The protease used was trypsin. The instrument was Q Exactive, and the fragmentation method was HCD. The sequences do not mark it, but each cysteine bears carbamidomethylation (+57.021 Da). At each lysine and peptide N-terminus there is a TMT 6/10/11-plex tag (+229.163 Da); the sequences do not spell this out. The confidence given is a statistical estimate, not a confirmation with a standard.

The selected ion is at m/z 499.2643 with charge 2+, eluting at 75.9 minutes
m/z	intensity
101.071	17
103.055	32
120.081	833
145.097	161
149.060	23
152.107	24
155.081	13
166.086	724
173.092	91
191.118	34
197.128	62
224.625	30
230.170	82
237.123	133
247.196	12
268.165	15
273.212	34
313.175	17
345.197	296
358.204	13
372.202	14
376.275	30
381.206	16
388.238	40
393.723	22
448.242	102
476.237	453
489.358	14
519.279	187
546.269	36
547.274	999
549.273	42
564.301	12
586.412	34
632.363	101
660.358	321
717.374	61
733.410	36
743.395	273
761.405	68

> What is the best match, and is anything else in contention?
DMALTAF, probability 99%

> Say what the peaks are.
166.086 y(1)
237.123 y(2)
345.197 b(1)
476.237 b(2)
547.274 b(3)
660.358 b(4)
761.405 b(5)
743.395 b(5)-H2O
448.242 a(2)
519.279 a(3)
632.363 a(4)
733.410 a(5)
145.097 internal TA-CO
155.081 internal TA-H2O
173.092 internal TA
120.081 F immonium
230.170 intact tag

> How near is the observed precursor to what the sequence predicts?
From the calculated m/z, 499.2649, an error of -1.3 ppm follows.

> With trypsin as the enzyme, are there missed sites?
No missed cleavages.

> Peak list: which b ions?
b1, b2, b3, b4 and b5.